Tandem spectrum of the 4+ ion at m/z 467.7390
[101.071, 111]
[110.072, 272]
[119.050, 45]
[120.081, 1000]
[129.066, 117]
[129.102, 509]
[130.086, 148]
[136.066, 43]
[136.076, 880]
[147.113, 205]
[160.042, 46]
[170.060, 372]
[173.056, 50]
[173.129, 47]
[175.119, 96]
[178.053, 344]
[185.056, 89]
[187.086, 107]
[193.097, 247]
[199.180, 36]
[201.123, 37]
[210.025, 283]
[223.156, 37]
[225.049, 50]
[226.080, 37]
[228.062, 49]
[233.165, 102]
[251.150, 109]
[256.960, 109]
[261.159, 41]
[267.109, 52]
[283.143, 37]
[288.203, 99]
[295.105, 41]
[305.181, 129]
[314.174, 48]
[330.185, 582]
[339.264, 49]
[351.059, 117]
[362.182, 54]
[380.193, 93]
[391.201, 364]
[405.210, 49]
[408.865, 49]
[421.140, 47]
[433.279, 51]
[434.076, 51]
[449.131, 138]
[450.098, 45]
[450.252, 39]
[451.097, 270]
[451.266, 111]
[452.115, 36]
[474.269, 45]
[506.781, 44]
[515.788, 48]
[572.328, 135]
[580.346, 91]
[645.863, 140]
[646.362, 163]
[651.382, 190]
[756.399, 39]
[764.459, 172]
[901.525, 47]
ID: NN(+0.98)GAGYFLEHLAFKGTK
Reliability: 90%
Close rivals: N(+0.98)NGAGYFLEHLAFKGTK (10%)
Too few site-determining ions to place the modification firmly.
Mods: deamidation on N2; Molecular formula: C86H126N22O25; Theoretical neutral mass: 1866.9264 Da; Mass error: +0.2 ppm; Share of listed intensity explained: 48%; Bonds covered: 10 of 16; Measured neutral mass: 1866.927 Da; Residues whose order the peaks leave open: N1-Y6, G15-T16
Fragment ions (first sequence):
[101.071, 111] = ?
[110.072, 272] = H immonium
[119.050, 45] = ?
[120.081, 1000] = F immonium
[129.066, 117] = ?
[129.102, 509] = y1-H2O
[130.086, 148] = y1-NH3
[136.066, 43] = ?
[136.076, 880] = Y immonium
[147.113, 205] = y1
[160.042, 46] = ?
[170.060, 372] = ?
[173.056, 50] = ?
[173.129, 47] = ?
[175.119, 96] = ?
[178.053, 344] = ?
[185.056, 89] = ?
[187.086, 107] = ?
[193.097, 247] = ?
[199.180, 36] = ?
[201.123, 37] = ?
[210.025, 283] = ?
[223.156, 37] = ?
[225.049, 50] = ?
[226.080, 37] = ?
[228.062, 49] = ?
[233.165, 102] = ?
[251.150, 109] = ?
[256.960, 109] = ?
[261.159, 41] = ?
[267.109, 52] = ?
[283.143, 37] = ?
[288.203, 99] = ?
[295.105, 41] = ?
[305.181, 129] = y3
[314.174, 48] = ?
[330.185, 582] = ?
[339.264, 49] = ?
[351.059, 117] = ?
[362.182, 54] = int(LEH-H2O)
[380.193, 93] = int(LEH)
[391.201, 364] = ?
[405.210, 49] = ?
[408.865, 49] = ?
[421.140, 47] = ?
[433.279, 51] = y4
[434.076, 51] = ?
[449.131, 138] = ?
[450.098, 45] = ?
[450.252, 39] = ?
[451.097, 270] = ?
[451.266, 111] = y8++
[452.115, 36] = ?
[474.269, 45] = ?
[506.781, 44] = y9-H2O++
[515.788, 48] = y9++
[572.328, 135] = y10++
[580.346, 91] = y5
[645.863, 140] = y11++
[646.362, 163] = y11++ 13C
[651.382, 190] = y6
[756.399, 39] = ?
[764.459, 172] = y7
[901.525, 47] = y8

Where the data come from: Derived from Homo sapiens. Digestion protease: trypsin. Fragmentation type: HCD.